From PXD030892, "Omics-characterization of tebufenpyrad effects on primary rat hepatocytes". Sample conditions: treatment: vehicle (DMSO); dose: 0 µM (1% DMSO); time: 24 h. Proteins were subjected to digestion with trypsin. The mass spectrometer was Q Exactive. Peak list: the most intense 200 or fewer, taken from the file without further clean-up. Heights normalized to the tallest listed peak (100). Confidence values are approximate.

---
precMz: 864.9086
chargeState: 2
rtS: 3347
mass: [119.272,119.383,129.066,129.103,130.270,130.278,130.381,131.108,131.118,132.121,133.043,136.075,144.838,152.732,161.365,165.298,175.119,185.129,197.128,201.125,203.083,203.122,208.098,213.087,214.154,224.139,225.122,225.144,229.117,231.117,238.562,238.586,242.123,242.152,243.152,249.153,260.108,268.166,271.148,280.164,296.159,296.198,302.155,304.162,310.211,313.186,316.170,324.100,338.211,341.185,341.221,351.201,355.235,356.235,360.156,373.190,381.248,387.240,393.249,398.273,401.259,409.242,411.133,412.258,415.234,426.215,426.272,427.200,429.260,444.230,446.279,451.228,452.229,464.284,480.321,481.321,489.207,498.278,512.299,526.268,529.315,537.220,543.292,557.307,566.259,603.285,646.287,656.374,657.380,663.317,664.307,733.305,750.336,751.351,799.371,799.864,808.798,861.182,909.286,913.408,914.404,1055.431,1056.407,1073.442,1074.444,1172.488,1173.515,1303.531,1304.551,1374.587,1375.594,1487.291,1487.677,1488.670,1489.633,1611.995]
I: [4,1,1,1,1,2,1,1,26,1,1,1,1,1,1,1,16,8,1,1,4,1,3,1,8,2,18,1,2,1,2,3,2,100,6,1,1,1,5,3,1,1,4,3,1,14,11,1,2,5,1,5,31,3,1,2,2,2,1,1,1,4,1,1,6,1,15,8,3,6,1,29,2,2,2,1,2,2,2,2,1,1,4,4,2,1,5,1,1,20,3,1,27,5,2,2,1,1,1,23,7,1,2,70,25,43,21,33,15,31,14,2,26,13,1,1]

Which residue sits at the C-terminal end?
R = arginine.

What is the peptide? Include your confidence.
1. LQLAMVC[Carbamidomethyl]YSPDFER (99%)

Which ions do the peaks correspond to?
immonium C(cam) at 133.043, immonium Y at 136.075, y(1) at 175.119, LA internal at 185.129, AM internal at 203.083, MV-CO internal at 203.122, PD internal at 213.087, a(2) at 214.154, b(2)-H2O at 224.139, b(2)-NH3 at 225.122, MV internal at 231.117, b(2) at 242.152, VC[Carbamidomethyl] internal at 260.108, AMV internal at 302.155, y(2) at 304.162, QLA internal at 313.186, LAM internal at 316.170, C[Carbamidomethyl]Y internal at 324.100, b(3)-NH3 at 338.211, b(3) at 355.235, PDF internal at 360.156, b(4)-NH3 at 409.242, C[Carbamidomethyl]YS internal at 411.133, b(4) at 426.272, QLAM internal at 444.230, y(3) at 451.228, y(3) isotope at 452.229, a(5) at 529.315, y(8) 2+ at 537.220, b(5) at 557.307, y(4) at 566.259, y(5)-NH3 at 646.287, b(6) at 656.374, b(6) isotope at 657.380, y(5) at 663.317, y(6)-NH3 at 733.305, y(6) at 750.336, b(7)-NH3 at 799.371, y(7) at 913.408, y(7) isotope at 914.404, y(8)-H2O at 1055.431, y(8)-NH3 at 1056.407, y(8) at 1073.442, y(8) isotope at 1074.444, y(9) at 1172.488, y(10) at 1303.531, y(11) at 1374.587, y(11) isotope at 1375.594, y(12) at 1487.677, y(12) isotope at 1488.670

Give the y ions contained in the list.
y1, y2, y3, y4, y5, y6, y7, y8, y9, y10, y11 and y12.

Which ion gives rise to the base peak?
The peak at m/z 242.152 comes from b(2), that is, the first 2 residues (LQ), charge 1+.

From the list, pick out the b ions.
b2, b3, b4, b5 and b6.

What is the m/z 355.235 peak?
The ion b(3) gives the peak at m/z 355.235; it corresponds to the first 3 residues (LQL), charge 1+.